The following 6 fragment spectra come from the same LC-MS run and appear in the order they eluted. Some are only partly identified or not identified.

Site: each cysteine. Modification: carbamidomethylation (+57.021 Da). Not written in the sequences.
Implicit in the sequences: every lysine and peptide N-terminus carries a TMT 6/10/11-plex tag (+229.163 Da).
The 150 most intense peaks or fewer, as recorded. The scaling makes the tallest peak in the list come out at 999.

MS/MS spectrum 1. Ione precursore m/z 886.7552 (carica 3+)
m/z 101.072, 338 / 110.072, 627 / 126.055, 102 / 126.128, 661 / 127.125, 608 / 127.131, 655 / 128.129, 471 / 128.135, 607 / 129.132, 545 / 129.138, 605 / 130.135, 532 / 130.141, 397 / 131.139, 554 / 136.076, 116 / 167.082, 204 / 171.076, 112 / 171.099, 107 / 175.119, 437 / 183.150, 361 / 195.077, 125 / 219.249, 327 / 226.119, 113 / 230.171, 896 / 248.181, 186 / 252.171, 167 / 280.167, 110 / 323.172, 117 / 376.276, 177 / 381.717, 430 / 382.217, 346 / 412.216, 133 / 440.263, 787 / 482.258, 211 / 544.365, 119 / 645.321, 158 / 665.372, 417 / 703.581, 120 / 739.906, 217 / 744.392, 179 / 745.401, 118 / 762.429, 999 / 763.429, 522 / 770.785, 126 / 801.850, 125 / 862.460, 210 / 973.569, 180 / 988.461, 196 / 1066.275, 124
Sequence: HDYVEDSSEGGLS(ph)PLPPQPPAR with an M+1 precursor, probability 0.70 or HDYVEDSS(ph)EGGLSPLPPQPPAR with an M+1 precursor, probability 0.10 or HDYVEDS(ph)SEGGLSPLPPQPPAR with an M+1 precursor, probability 0.10
What each peak is for the first candidate: 175.119 -> y1, 440.263 -> y4, 665.372 -> y6, 762.429 -> y7, 381.717 -> y7++, 482.258 -> b2, 645.321 -> b3, 744.392 -> b4, 988.461 -> b6, 226.119 -> internal PQ, 323.172 -> internal PPQ, 101.072 -> Q immonium, 110.072 -> H immonium, 136.076 -> Y immonium, 230.171 -> cleaved tag, 126.128 -> reporter ion, 127.125 -> reporter ion, 127.131 -> reporter ion, 128.129 -> reporter ion, 128.135 -> reporter ion, 129.132 -> reporter ion, 129.138 -> reporter ion, 130.135 -> reporter ion, 130.141 -> reporter ion, 131.139 -> reporter ion, 382.217 -> y7++ M+1, 745.401 -> b4 M+1, 763.429 -> y7 M+1

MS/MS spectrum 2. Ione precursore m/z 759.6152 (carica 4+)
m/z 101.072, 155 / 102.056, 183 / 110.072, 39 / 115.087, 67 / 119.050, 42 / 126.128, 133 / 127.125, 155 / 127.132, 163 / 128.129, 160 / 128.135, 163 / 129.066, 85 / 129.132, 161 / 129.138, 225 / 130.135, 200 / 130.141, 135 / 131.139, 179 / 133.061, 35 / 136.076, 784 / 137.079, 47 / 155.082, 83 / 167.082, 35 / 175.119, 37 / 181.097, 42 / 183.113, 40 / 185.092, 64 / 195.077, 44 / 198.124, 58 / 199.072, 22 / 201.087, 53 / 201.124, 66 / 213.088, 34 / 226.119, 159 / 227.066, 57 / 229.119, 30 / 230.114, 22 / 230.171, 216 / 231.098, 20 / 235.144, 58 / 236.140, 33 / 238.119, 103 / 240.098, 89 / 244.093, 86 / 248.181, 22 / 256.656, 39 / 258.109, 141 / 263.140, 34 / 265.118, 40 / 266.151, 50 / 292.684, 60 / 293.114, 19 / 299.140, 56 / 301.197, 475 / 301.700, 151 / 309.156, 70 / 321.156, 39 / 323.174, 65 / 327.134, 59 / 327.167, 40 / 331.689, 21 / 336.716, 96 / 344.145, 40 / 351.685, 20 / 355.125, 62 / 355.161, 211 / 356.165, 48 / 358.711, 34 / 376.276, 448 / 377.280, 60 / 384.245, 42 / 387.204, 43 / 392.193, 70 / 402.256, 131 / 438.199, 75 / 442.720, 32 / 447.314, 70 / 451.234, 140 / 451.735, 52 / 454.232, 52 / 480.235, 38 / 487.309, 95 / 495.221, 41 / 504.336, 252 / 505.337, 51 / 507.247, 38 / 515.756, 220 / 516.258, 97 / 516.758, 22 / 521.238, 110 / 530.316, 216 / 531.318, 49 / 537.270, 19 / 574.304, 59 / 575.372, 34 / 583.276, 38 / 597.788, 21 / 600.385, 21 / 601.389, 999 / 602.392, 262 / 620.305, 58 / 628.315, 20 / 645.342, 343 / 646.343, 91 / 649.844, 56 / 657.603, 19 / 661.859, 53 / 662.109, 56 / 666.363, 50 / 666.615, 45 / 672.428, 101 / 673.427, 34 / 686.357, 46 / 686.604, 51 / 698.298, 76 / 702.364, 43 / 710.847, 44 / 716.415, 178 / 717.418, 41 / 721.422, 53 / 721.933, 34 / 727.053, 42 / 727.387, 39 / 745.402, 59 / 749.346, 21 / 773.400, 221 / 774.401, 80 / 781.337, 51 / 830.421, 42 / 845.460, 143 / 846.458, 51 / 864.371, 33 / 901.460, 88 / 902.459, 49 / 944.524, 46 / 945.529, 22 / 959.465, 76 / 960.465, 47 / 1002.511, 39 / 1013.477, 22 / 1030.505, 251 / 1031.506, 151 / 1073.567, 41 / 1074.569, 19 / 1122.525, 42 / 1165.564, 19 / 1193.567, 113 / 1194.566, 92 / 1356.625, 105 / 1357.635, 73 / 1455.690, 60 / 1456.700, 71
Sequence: TQDQQEYY(ph)VTTPGAEVEDPQKA, probability 0.40 or TQDQQEYYVTT(ph)PGAEVEDPQKA, probability 0.20 or TQDQQEYYVT(ph)TPGAEVEDPQKA, probability 0.05 or TQDQQEY(ph)YVTTPGAEVEDPQKA, probability 0.05
What each peak is for the first candidate: 447.314 -> y2, 575.372 -> y3, 672.428 -> y4, 336.716 -> y4++, 574.304 -> b3, 702.364 -> b4, 830.421 -> b5, 959.465 -> b6, 1122.525 -> b7, 101.072 -> Q immonium, 102.056 -> E immonium, 136.076 -> Y immonium, 230.171 -> cleaved tag, 126.128 -> reporter ion, 127.125 -> reporter ion, 127.132 -> reporter ion, 128.129 -> reporter ion, 128.135 -> reporter ion, 129.132 -> reporter ion, 129.138 -> reporter ion, 130.135 -> reporter ion, 130.141 -> reporter ion, 131.139 -> reporter ion, 137.079 -> Y immonium M+1, 673.427 -> y4 M+1, 960.465 -> b6 M+1

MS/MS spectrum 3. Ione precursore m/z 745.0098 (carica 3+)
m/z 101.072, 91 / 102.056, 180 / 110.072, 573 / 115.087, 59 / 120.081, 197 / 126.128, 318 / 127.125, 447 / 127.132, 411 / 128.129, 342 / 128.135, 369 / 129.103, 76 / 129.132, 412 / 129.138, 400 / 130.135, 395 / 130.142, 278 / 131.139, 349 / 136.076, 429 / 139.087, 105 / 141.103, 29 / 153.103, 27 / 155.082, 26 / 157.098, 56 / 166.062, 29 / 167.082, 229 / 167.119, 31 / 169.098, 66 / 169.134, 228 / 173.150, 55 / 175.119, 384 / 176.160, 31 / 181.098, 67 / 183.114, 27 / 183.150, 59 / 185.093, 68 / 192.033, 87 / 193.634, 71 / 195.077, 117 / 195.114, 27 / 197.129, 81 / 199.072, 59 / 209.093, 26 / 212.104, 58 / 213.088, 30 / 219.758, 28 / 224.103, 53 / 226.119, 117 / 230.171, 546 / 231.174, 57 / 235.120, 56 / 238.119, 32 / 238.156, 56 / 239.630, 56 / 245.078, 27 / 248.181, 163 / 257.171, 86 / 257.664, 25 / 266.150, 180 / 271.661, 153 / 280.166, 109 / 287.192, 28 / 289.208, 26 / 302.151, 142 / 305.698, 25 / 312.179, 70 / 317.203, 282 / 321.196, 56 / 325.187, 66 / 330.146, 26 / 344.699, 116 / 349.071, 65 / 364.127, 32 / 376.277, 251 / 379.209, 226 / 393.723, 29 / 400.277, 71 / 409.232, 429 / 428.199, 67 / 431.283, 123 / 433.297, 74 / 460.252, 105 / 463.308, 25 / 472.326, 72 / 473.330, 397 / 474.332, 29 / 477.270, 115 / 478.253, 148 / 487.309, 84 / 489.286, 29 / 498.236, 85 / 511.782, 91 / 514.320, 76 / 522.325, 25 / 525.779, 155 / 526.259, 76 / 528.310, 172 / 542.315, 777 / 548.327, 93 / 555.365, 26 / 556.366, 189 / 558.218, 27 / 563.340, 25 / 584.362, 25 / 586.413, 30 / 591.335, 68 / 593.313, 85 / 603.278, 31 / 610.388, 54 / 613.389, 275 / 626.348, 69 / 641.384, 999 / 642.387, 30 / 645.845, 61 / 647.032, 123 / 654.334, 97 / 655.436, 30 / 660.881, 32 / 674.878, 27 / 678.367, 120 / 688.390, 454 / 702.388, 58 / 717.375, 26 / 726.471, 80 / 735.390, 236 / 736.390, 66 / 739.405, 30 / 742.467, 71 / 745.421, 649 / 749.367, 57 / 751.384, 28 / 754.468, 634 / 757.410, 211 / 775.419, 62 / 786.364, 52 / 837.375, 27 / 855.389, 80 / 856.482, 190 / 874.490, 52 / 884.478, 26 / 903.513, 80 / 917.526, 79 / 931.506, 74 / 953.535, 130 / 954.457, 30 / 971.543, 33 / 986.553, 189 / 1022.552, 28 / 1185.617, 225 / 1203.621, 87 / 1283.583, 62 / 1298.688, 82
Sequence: SPQVLYS(ph)PVS(ph)PLS(ph)PHR, probability 0.98
What each peak is: 175.119 -> y1, 312.179 -> y2, 409.232 -> y3, 786.364 -> y6, 317.203 -> b1, 542.315 -> b3, 641.384 -> b4, 754.468 -> b5, 917.526 -> b6, 478.253 -> y4-H3PO4, 558.218 -> y4-H2O, 239.630 -> y4-H3PO4++, 591.335 -> y5-H3PO4, 688.390 -> y6-H3PO4, 344.699 -> y6-H3PO4++, 855.389 -> y7-H3PO4, 428.199 -> y7-H3PO4++, 954.457 -> y8-H3PO4, 526.259 -> y9-H3PO4++, 986.553 -> b7-H3PO4, 289.208 -> a1, 514.320 -> a3, 613.389 -> a4, 726.471 -> a5, 169.134 -> internal PV-CO, 197.129 -> internal PV, 226.119 -> internal PQ, 235.120 -> internal PH, 325.187 -> internal PQV, 364.127 -> internal S(ph)PV, 101.072 -> Q immonium, 110.072 -> H immonium, 136.076 -> Y immonium, 230.171 -> cleaved tag, 126.128 -> reporter ion, 127.125 -> reporter ion, 127.132 -> reporter ion, 128.129 -> reporter ion, 128.135 -> reporter ion, 129.132 -> reporter ion, 129.138 -> reporter ion, 130.135 -> reporter ion, 130.142 -> reporter ion, 131.139 -> reporter ion, 231.174 -> cleaved tag M+1, 642.387 -> b4 M+1

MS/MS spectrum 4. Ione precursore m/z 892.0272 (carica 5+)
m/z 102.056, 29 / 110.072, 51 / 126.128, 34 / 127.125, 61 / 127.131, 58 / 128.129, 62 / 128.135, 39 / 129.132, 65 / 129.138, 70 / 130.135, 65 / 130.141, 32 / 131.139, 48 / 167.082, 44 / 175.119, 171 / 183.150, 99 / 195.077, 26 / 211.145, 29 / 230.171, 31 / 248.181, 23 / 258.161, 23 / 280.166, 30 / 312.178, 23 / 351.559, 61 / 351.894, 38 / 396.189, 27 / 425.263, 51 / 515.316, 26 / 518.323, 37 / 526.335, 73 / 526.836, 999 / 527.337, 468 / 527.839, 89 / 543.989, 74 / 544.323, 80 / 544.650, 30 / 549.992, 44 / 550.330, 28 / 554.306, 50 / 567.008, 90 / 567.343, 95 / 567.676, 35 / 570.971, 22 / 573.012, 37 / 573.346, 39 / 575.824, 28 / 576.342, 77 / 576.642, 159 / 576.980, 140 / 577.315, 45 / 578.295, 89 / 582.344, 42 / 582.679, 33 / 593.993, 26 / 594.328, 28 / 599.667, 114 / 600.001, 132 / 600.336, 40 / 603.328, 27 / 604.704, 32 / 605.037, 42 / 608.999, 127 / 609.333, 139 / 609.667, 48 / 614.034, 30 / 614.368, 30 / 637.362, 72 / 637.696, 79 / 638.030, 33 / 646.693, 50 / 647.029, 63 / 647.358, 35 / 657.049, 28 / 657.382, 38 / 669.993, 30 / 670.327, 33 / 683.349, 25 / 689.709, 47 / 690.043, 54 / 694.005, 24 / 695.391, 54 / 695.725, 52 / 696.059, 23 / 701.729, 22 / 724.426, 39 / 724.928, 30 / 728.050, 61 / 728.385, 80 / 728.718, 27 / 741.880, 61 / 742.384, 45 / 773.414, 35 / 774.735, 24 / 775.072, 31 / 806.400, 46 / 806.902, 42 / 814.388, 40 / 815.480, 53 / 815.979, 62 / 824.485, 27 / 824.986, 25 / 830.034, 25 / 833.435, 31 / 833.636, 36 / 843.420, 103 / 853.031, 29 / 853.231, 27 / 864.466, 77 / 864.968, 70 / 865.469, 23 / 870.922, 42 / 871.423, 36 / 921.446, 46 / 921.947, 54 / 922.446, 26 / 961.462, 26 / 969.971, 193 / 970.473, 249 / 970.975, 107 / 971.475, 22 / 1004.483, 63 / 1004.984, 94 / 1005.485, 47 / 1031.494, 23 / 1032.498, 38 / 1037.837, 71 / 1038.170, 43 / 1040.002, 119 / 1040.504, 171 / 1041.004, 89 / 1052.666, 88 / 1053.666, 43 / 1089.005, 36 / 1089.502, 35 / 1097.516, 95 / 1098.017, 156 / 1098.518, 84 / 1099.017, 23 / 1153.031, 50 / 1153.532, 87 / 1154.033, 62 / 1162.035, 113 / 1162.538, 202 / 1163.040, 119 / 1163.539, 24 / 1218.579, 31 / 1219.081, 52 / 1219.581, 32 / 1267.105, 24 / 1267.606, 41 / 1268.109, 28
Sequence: ERPKT(ph)PPSNLS(ph)PIEDAS(ph)PTEELRQAAEMEELHR, probability 0.95
What each peak is: 175.119 -> y1, 312.178 -> y2, 425.263 -> y3, 554.306 -> y4, 683.349 -> y5, 814.388 -> y6, 741.880 -> y12++, 806.400 -> y13++, 870.922 -> y14++, 921.446 -> y15++, 969.971 -> y16++, 515.316 -> b2, 258.161 -> b2++, 575.824 -> b5++, 773.414 -> b9++, 961.462 -> y16-NH3++, 1004.483 -> y17-H3PO4++, 1040.002 -> y18-H3PO4++, 1097.516 -> y19-H3PO4++, 1162.035 -> y20-H3PO4++, 1218.579 -> y21-H3PO4++, 1267.105 -> y22-H3PO4++, 1052.666 -> b5-H3PO4, 526.836 -> b5-H3PO4++, 724.426 -> b9-H3PO4++, 864.466 -> b11-H3PO4++, 183.150 -> internal PI-CO, 211.145 -> internal PI, 396.189 -> internal PPSN, 102.056 -> E immonium, 110.072 -> H immonium, 230.171 -> cleaved tag, 126.128 -> reporter ion, 127.125 -> reporter ion, 127.131 -> reporter ion, 128.129 -> reporter ion, 128.135 -> reporter ion, 129.132 -> reporter ion, 129.138 -> reporter ion, 130.135 -> reporter ion, 130.141 -> reporter ion, 131.139 -> reporter ion, 527.337 -> b5-H3PO4++ M+1, 527.839 -> b5-H3PO4++ M+2, 724.928 -> b9-H3PO4++ M+1, 742.384 -> y12++ M+1, 806.902 -> y13++ M+1, 864.968 -> b11-H3PO4++ M+1, 865.469 -> b11-H3PO4++ M+2, 871.423 -> y14++ M+1, 921.947 -> y15++ M+1, 922.446 -> y15++ M+2, 970.473 -> y16++ M+1, 970.975 -> y16++ M+2, 971.475 -> y16++ M+3, 1004.984 -> y17-H3PO4++ M+1, 1005.485 -> y17-H3PO4++ M+2, 1040.504 -> y18-H3PO4++ M+1, 1041.004 -> y18-H3PO4++ M+2, 1053.666 -> b5-H3PO4 M+1, 1098.017 -> y19-H3PO4++ M+1, 1098.518 -> y19-H3PO4++ M+2, 1099.017 -> y19-H3PO4++ M+3, 1162.538 -> y20-H3PO4++ M+1, 1163.040 -> y20-H3PO4++ M+2, 1163.539 -> y20-H3PO4++ M+3, 1219.081 -> y21-H3PO4++ M+1, 1219.581 -> y21-H3PO4++ M+2, 1267.606 -> y22-H3PO4++ M+1, 1268.109 -> y22-H3PO4++ M+2

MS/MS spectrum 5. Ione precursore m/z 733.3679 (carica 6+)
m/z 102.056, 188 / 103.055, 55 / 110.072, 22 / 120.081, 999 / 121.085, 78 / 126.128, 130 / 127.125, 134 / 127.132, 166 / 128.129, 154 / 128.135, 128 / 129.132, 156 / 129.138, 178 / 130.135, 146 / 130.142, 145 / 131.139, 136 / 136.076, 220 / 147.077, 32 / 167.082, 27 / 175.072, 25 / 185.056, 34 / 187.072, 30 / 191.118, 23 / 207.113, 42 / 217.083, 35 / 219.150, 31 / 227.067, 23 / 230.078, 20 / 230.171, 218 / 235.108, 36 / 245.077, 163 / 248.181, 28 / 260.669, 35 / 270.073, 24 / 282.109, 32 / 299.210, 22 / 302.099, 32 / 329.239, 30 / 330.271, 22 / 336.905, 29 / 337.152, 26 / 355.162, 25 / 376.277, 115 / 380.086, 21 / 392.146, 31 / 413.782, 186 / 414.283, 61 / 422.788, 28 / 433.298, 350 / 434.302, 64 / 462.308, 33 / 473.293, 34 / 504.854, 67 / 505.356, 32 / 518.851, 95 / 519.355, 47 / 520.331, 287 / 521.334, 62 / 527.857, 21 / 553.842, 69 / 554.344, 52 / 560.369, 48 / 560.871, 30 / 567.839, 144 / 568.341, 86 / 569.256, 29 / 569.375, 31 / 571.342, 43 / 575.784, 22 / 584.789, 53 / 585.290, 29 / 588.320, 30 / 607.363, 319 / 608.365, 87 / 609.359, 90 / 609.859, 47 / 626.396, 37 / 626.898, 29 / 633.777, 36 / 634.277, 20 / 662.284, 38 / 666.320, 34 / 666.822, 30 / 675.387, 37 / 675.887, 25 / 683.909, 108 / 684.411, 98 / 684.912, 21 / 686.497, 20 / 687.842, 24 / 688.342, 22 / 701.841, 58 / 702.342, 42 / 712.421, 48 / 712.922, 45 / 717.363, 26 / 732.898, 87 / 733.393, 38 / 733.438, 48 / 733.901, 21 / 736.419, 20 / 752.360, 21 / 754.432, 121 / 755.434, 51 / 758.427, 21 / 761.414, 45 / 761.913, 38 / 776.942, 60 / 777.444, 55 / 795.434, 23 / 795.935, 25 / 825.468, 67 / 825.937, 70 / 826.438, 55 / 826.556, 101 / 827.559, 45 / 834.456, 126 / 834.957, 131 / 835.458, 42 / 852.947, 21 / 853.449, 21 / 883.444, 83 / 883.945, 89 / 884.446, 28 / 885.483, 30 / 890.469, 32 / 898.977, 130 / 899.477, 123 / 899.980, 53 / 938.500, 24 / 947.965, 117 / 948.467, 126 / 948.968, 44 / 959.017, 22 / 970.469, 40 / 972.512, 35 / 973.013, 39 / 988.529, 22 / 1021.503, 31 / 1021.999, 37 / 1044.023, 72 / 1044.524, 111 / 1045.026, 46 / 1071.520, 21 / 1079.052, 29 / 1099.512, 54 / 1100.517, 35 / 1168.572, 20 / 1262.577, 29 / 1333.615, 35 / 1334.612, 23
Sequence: VKAS(ph)PITNDGEDEFVPS(ph)DGLDKDEYAFSSGK with an M+1 precursor, probability 0.98
What each peak is: 376.277 -> y1, 433.298 -> y2, 520.331 -> y3, 260.669 -> y3++, 607.363 -> y4, 754.432 -> y5, 825.468 -> y6, 988.529 -> y7, 795.434 -> y10++, 852.947 -> y11++, 329.239 -> b1, 686.497 -> b2, 567.839 -> b6++, 675.387 -> b8++, 761.414 -> b10++, 825.937 -> b11++, 883.444 -> b12++, 947.965 -> b13++, 1021.503 -> b14++, 736.419 -> y5-H2O, 826.556 -> b4-H3PO4, 413.782 -> b4-H3PO4++, 462.308 -> b5-H3PO4++, 518.851 -> b6-H3PO4++, 569.375 -> b7-H3PO4++, 609.359 -> b7-H2O++, 626.396 -> b8-H3PO4++, 683.909 -> b9-H3PO4++, 712.421 -> b10-H3PO4++, 776.942 -> b11-H3PO4++, 834.456 -> b12-H3PO4++, 898.977 -> b13-H3PO4++, 972.512 -> b14-H3PO4++, 147.077 -> internal SS-CO, 175.072 -> internal SS, 187.072 -> internal GE, 207.113 -> internal YA-CO, 217.083 -> internal ED-CO, 227.067 -> internal ED-H2O, 230.078 -> internal ND, 235.108 -> internal YA, 245.077 -> internal ED, 302.099 -> internal DGE, 380.086 -> internal PS(ph)D, 392.146 -> internal DEF, 473.293 -> internal DK, 588.320 -> internal DKD, 717.363 -> internal DKDE, 102.056 -> E immonium, 120.081 -> F immonium, 136.076 -> Y immonium, 230.171 -> cleaved tag, 126.128 -> reporter ion, 127.125 -> reporter ion, 127.132 -> reporter ion, 128.129 -> reporter ion, 128.135 -> reporter ion, 129.132 -> reporter ion, 129.138 -> reporter ion, 130.135 -> reporter ion, 130.142 -> reporter ion, 131.139 -> reporter ion, 121.085 -> F immonium M+1, 414.283 -> b4-H3PO4++ M+1, 434.302 -> y2 M+1, 519.355 -> b6-H3PO4++ M+1, 521.334 -> y3 M+1, 568.341 -> b6++ M+1, 608.365 -> y4 M+1, 609.859 -> b7-H2O++ M+1, 626.898 -> b8-H3PO4++ M+1, 675.887 -> b8++ M+1, 684.411 -> b9-H3PO4++ M+1, 684.912 -> b9-H3PO4++ M+2, 712.922 -> b10-H3PO4++ M+1, 755.434 -> y5 M+1, 761.913 -> b10++ M+1, 777.444 -> b11-H3PO4++ M+1, 795.935 -> y10++ M+1, 826.438 -> b11++ M+1, 827.559 -> b4-H3PO4 M+1, 834.957 -> b12-H3PO4++ M+1, 835.458 -> b12-H3PO4++ M+2, 853.449 -> y11++ M+1, 883.945 -> b12++ M+1, 884.446 -> b12++ M+2, 899.477 -> b13-H3PO4++ M+1, 899.980 -> b13-H3PO4++ M+2, 948.467 -> b13++ M+1, 948.968 -> b13++ M+2, 973.013 -> b14-H3PO4++ M+1, 1021.999 -> b14++ M+1

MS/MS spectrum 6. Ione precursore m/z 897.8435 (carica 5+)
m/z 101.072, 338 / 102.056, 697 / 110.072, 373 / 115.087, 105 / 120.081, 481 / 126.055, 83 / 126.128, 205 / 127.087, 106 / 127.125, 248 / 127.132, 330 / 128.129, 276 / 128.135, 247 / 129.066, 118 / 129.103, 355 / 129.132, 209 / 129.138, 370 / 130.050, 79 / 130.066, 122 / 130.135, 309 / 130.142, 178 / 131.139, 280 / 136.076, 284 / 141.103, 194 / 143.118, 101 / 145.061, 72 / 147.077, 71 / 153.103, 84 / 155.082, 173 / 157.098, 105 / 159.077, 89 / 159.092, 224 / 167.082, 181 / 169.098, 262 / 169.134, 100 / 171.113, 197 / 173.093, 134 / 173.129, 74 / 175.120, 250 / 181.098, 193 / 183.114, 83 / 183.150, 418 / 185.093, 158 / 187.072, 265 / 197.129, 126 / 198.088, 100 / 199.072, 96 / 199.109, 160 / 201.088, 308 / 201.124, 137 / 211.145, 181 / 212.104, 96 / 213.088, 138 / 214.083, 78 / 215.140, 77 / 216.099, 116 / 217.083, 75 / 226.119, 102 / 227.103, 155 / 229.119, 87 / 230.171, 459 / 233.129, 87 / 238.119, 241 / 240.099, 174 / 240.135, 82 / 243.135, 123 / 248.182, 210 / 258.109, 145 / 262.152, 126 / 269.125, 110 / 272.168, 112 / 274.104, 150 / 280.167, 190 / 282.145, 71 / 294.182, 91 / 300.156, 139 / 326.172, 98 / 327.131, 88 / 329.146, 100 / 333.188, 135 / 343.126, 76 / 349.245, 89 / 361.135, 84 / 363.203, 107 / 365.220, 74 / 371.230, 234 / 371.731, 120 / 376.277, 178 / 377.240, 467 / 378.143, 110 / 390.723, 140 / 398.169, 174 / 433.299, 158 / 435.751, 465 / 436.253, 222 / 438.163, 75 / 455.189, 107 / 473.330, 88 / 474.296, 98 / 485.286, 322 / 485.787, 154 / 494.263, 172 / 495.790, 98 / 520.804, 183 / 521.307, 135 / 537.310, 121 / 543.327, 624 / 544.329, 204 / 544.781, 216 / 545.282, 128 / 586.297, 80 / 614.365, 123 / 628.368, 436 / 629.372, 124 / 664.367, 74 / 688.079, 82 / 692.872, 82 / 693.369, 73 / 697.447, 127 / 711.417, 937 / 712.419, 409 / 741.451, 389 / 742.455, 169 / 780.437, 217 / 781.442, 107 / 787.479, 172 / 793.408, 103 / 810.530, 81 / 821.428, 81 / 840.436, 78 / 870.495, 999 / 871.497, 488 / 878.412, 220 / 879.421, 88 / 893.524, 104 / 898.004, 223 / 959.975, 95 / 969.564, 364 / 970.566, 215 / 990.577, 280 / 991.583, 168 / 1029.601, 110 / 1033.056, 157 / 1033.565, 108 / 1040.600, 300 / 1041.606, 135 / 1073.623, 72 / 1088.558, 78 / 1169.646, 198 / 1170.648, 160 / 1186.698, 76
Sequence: FPPGLEVAEQSSGELGPGNEPAAHSLWDLT(ph)PLS(ph)PAPLASR with an M+1 precursor, probability 0.85
What each peak is: 175.120 -> y1, 262.152 -> y2, 333.188 -> y3, 543.327 -> y5, 272.168 -> y5++, 614.365 -> y6, 711.417 -> y7, 878.412 -> y8, 1088.558 -> y10, 544.781 -> y10++, 377.240 -> b1, 474.296 -> b2, 628.368 -> b4, 741.451 -> b5, 870.495 -> b6, 969.564 -> b7, 1040.600 -> b8, 1169.646 -> b9, 780.437 -> y8-H3PO4, 390.723 -> y8-H3PO4++, 893.524 -> y9-H3PO4, 990.577 -> y10-H3PO4, 495.790 -> y10-H3PO4++, 586.297 -> y11-H3PO4++, 349.245 -> a1, 127.087 -> internal PG-CO, 141.103 -> internal PA-CO, 143.118 -> internal GL-CO, 145.061 -> internal SG, 155.082 -> internal PG, 159.077 -> internal AS, 169.098 -> internal PA, 171.113 -> internal GL, 173.093 -> internal AE-CO, 173.129 -> internal SL-CO, 183.114 -> internal SL-H2O, 183.150 -> internal PL-CO, 187.072 -> internal GE, 198.088 -> internal QS-H2O, 199.109 -> internal EP-CO, 201.088 -> internal AE, 201.124 -> internal SL, 211.145 -> internal PL, 212.104 -> internal GPG, 215.140 -> internal LE-CO, 216.099 -> internal QS, 227.103 -> internal EP, 229.119 -> internal EV, 240.099 -> internal EQ-H2O, 240.135 -> internal PAA, 243.135 -> internal LE, 258.109 -> internal EQ, 269.125 -> internal PGN, 274.104 -> internal SGE, 282.145 -> internal GLE-H2O, 300.156 -> internal GLE, 329.146 -> internal AEQ, 361.135 -> internal SSGE, 365.220 -> internal PPGL, 378.143 -> internal PLS(ph), 398.169 -> internal PGNE, 494.263 -> internal PPGLE, 101.072 -> Q immonium, 102.056 -> E immonium, 110.072 -> H immonium, 120.081 -> F immonium, 159.092 -> W immonium, 230.171 -> cleaved tag, 126.128 -> reporter ion, 127.125 -> reporter ion, 127.132 -> reporter ion, 128.129 -> reporter ion, 128.135 -> reporter ion, 129.132 -> reporter ion, 129.138 -> reporter ion, 130.135 -> reporter ion, 130.142 -> reporter ion, 131.139 -> reporter ion, 544.329 -> y5 M+1, 545.282 -> y10++ M+1, 629.372 -> b4 M+1, 712.419 -> y7 M+1, 742.455 -> b5 M+1, 781.442 -> y8-H3PO4 M+1, 871.497 -> b6 M+1, 879.421 -> y8 M+1, 970.566 -> b7 M+1, 991.583 -> y10-H3PO4 M+1, 1041.606 -> b8 M+1, 1170.648 -> b9 M+1

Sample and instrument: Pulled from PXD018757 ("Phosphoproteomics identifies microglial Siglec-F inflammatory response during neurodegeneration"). Organism: Mus musculus. Sample details: method: TMT labelled, phosphopeptide enrichment, LC-MS/MS. Protease used: trypsin. The experiment used HCD for fragmentation.